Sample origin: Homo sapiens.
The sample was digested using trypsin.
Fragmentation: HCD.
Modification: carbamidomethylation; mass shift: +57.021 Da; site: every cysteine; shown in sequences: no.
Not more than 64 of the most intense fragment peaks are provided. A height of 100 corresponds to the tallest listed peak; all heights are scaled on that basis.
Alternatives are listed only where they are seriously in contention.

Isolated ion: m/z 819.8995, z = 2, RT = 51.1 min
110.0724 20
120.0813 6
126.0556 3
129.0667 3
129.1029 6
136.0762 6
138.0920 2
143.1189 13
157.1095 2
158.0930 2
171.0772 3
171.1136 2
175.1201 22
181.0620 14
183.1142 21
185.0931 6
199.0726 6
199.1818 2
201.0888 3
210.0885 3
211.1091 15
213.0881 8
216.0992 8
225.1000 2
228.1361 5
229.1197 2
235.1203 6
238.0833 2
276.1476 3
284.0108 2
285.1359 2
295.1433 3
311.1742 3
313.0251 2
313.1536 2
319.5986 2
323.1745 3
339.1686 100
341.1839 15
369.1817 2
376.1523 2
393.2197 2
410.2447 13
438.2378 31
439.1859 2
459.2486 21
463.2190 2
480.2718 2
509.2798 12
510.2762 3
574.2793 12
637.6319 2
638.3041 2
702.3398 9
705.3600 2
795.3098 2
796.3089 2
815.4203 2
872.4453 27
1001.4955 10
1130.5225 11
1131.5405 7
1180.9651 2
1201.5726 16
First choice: (-17.03)-QVQVAEEGLQDFHR
Match confidence: 0.99
Other contenders: none found
Mods: cyclisation to pyroglutamate on the N-terminus
Precursor mass error: +2.8 ppm
Bond coverage: 11 of 13
Protein match: N-terminal EF-hand calcium-binding protein 3 (NECAB3, Q96P71)
Precursor neutral mass: 1637.784 Da
Identified fragments: [(339.1686, "b3"), (438.2378, "b4"), (872.4453, "y7"), (175.1201, "y1"), (183.1142, "a2"), (459.2486, "y3"), (110.0724, "immonium H"), (1201.5726, "y10"), (211.1091, "b2"), (410.2447, "a4"), (143.1189, "VA-CO internal"), (509.2798, "b5"), (574.2793, "y4"), (1130.5225, "y9"), (1001.4955, "y8"), (702.3398, "y5"), (120.0813, "immonium F"), (228.1361, "VQ internal"), (311.1742, "a3"), (201.0888, "AE internal"), (171.1136, "VA internal"), (285.1359, "FH internal"), (815.4203, "y6"), (158.0930, "y1-NH3"), (157.1095, "y1-H2O")]